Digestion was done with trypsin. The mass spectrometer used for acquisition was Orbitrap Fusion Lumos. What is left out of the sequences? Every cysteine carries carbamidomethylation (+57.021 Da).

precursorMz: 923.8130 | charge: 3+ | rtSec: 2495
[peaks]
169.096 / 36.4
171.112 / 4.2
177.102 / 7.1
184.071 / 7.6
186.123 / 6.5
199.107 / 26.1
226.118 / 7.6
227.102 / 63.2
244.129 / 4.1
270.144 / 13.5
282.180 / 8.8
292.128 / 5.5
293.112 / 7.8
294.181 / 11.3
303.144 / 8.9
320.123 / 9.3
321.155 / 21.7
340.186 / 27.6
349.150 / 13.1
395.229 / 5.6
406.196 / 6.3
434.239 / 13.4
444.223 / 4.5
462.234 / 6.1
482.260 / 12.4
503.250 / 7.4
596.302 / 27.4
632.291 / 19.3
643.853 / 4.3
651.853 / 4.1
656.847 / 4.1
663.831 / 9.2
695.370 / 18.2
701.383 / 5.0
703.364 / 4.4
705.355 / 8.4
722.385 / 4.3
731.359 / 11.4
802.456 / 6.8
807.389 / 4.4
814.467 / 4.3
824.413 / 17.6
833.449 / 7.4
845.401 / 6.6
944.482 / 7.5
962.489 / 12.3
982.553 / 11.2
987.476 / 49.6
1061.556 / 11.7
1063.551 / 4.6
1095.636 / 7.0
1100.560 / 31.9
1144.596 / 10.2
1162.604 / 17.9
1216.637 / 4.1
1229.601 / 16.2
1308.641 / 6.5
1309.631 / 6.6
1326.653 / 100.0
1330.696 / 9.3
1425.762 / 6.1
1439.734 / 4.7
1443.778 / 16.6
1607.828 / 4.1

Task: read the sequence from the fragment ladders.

The precursor at m/z 923.8130 with charge 3+ has a neutral mass of 2768.417 Da.

y fragments, read from the C-terminus, starting with one water and one proton (19.018):
y2 294.181: +275.163 = perhaps F + K (order unknown)
y3 395.229: +101.048 = T
y4 482.260: +87.031 = S
y5 596.302: +114.042 = N
y6 695.370: +99.068 = V
y7 824.413: +129.043 = E
y8 987.476: +163.063 = Y
y9 1100.560: +113.084 = L/I
y10 1229.601: +129.041 = E
y11 1326.653: +97.052 = P
y12 1439.734: +113.081 = L/I
y14 1607.828: +168.094 = perhaps A + P (order unknown)
Between the last y ion and the whole peptide (MH+): 1161.60 = unidentified residues

b series from the N-terminal end, starting value H+ (1.007):
b ion 349.150: +348.143 = unidentified residues
b ion 462.234: +113.084 = L/I
b ion 705.355: +243.121 = perhaps D + K, or R + S (order unknown)
b ion 833.449: +128.094 = K
b ion 962.489: +129.040 = E
b ion 1061.556: +99.067 = V
b ion 1162.604: +101.048 = T
b ion 1330.696: +168.092 = perhaps A + P (order unknown)
b ion 1443.778: +113.082 = L/I

These singly charged ions give only part of the sequence: [348.143]L[243.121]KEVT[168.092]LPELYEVNST[275.163]. L = Leu or Ile.

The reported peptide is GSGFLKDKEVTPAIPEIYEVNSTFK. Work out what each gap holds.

348.143: GSGF, 348.143 by calculation
243.121: KD, 243.122 by calculation
168.092: PA, 168.090 by calculation
275.163: FK, 275.163 by calculation
The whole peptide comes to 2768.427 Da, against 2768.417 measured.

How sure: high
Peak annotations: {"internal PA": 169.096, "internal TP-CO": 171.112, "b3-H2O": 184.071, "internal TP": 199.107, "internal PE": 227.102, "internal KD": 244.129, "internal TPA": 270.144, "internal PAI": 282.180, "internal SGF": 292.128, "internal YE": 293.112, "y2": 294.181, "a4": 321.155, "internal IPE": 340.186, "b4": 349.150, "y3": 395.229, "internal EIY": 406.196, "a5": 434.239, "b5-H2O": 444.223, "b5": 462.234, "y4": 482.260, "internal PEIY": 503.250, "y5": 596.302, "internal PEIYE": 632.291, "b13-H2O^2+": 656.847, "y11^2+": 663.831, "y6": 695.370, "b7": 705.355, "internal PEIYEV": 731.359, "y7-NH3": 807.389, "y7": 824.413, "b8": 833.449, "b9-H2O": 944.482, "b9": 962.489, "y8": 987.476, "b10": 1061.556, "y9": 1100.560, "b21^2+": 1144.596, "b11": 1162.604, "y10": 1229.601, "y11-H2O": 1308.641, "y11-NH3": 1309.631, "y11": 1326.653, "b13": 1330.696, "b14-H2O": 1425.762, "y12": 1439.734, "b14": 1443.778, "y14": 1607.828}